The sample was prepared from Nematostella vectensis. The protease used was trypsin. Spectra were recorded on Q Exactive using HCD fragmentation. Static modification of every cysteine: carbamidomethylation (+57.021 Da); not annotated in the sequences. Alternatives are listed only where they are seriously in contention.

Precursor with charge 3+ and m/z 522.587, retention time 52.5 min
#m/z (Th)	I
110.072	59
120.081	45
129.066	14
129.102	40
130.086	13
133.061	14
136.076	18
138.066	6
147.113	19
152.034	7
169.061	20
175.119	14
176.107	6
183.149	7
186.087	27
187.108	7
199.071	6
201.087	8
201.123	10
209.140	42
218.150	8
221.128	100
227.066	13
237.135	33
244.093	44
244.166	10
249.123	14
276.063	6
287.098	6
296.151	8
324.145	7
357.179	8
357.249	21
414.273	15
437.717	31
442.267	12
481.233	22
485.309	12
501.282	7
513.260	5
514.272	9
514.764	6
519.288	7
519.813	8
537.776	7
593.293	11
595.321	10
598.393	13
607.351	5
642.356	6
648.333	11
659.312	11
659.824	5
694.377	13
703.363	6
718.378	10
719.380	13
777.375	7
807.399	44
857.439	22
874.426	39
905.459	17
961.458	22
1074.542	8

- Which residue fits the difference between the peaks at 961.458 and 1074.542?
  The interval measures 113.084 and matches leucine or isoleucine (L/I), residue mass 113.084.

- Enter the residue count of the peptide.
  It contains 13 residues.

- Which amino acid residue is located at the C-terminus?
  Arginine [R].

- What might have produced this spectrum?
  TFDQLSPEESKER (prob. 99%)

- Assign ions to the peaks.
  {"immonium F": 120.081, "y1": 175.119, "a2": 221.128, "b2": 249.123, "int. DQL": 357.179, "y7^2": 437.717, "y8^2": 481.233, "y4-H2O": 501.282, "y4": 519.288, "y9^2": 537.776, "y10-NH3^2": 593.293, "y5": 648.333, "y11^2": 659.312, "y6": 777.375, "y7": 874.426, "y8": 961.458, "y9": 1074.542}

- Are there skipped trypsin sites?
  1, C-terminal to K11.

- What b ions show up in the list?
  b2.

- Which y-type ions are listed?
  y1, y4, y5, y6, y7, y8, y9 and y11.